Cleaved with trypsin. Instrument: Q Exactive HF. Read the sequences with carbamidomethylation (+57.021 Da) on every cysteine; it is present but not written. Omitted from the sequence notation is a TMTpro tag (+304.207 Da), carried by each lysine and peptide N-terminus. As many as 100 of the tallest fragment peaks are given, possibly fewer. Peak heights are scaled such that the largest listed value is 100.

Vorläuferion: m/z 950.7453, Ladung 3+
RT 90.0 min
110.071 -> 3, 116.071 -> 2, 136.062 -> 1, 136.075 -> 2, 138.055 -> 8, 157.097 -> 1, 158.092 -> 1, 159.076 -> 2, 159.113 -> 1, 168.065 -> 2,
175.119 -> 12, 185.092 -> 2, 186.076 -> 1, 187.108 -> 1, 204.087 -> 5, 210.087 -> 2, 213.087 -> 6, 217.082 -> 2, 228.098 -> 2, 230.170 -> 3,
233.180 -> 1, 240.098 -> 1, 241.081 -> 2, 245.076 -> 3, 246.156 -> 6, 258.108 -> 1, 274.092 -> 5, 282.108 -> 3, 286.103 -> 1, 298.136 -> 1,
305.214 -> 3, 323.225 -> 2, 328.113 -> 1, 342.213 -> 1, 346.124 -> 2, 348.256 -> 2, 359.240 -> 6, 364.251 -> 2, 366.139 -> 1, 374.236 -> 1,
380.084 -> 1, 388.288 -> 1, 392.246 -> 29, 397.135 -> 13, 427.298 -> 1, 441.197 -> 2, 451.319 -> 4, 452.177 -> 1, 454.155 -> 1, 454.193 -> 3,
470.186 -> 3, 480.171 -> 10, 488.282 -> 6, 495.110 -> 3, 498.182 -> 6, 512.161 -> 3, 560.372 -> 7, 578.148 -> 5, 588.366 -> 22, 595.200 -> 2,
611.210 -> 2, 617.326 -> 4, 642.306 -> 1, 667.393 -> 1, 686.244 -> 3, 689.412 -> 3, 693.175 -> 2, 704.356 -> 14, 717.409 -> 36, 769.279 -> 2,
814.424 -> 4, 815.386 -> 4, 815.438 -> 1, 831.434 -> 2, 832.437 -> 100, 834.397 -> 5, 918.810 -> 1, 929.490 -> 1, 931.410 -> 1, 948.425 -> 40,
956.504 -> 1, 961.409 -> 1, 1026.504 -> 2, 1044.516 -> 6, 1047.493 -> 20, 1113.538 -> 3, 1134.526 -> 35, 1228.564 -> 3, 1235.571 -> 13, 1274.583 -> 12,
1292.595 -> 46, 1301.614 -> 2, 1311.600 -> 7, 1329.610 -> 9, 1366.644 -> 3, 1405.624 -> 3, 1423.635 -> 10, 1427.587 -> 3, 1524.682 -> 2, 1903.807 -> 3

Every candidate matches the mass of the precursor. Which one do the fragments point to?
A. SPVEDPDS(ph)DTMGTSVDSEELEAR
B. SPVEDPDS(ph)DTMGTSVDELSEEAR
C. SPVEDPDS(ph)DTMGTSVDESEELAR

Best fit: C
Compare the matched b and y ions: 18 for A, 17 for B and 20 for C.

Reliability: firm
Assigned peaks: 832.437 -> b5, 1292.595 -> y12, 948.425 -> y8, 717.409 -> b4, 1134.526 -> y10, 392.246 -> b1, 588.366 -> b3, 1047.493 -> y9, 704.356 -> y6, 1235.571 -> y11, 1274.583 -> y12-H2O, 175.119 -> y1, 1423.635 -> y13, 1329.610 -> b10-H3PO4, 560.372 -> a3, 488.282 -> y4, 1044.516 -> b7, 359.240 -> y3, 213.087 -> int. DP, 246.156 -> y2, 814.424 -> b5-H2O, 617.326 -> y5, 815.386 -> y7-H2O, 305.214 -> intact tag, 689.412 -> a4, 1113.538 -> b8-H3PO4, 1427.587 -> b10, 1228.564 -> b9-H3PO4, 495.110 -> int. DPDS(ph), 245.076 -> int. ED, 1405.624 -> y13-H2O, 441.197 -> int. PVED, 1524.682 -> y14, 217.082 -> int. DT, 185.092 -> int. DP-CO, 159.076 -> int. GT, 1026.504 -> b7-H2O, 364.251 -> a1, 346.124 -> int. ESE, 159.113 -> int. SV-CO, 158.092 -> y1-NH3, 328.113 -> int. DPD, 187.108 -> int. SV, 929.490 -> b6, 380.084 -> int. PDS(ph), 342.213 -> y3-NH3